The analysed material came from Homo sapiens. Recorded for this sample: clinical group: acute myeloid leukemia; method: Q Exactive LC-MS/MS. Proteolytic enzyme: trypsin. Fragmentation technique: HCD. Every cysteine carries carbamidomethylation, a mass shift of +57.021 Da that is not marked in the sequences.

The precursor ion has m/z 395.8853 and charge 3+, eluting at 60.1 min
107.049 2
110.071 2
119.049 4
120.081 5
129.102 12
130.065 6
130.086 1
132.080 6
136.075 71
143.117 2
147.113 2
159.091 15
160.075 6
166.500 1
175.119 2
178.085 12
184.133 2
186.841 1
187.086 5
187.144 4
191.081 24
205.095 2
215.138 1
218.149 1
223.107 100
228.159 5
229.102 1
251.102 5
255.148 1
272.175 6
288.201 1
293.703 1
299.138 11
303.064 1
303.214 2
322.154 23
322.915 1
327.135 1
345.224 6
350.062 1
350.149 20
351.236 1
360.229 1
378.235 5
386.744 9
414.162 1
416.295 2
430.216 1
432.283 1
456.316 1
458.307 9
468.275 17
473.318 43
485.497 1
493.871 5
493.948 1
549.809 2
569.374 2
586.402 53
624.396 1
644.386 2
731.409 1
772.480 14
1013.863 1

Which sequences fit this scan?
  SYYWIGIRK - firm

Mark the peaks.
- 147.11: y1
- 303.21: y2
- 416.30: y3
- 473.32: y4
- 586.40: y5
- 293.70: y5++
- 772.48: y6
- 386.74: y6++
- 468.28: y7++
- 549.81: y8++
- 251.10: b2
- 414.16: b3
- 129.10: y1-H2O
- 130.09: y1-NH3
- 569.37: y5-NH3
- 378.24: y6-NH3++
- 223.11: a2
- 299.14: internal YY-CO
- 322.15: internal YW-CO
- 327.14: internal YY
- 350.15: internal YW
- 136.08: imm. Y
- 159.09: imm. W

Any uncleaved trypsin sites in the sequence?
1, C-terminal to R8.

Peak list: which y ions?
y1, y2, y3, y4, y5, y6, y7 and y8.

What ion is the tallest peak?
The m/z 223.107 peak is a2, meaning the first 2 residues (SY), charge 1+, minus CO.

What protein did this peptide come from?
L-selectin (SELL, P14151), residues 85 to 93; it is shared, with other genes numbering 2.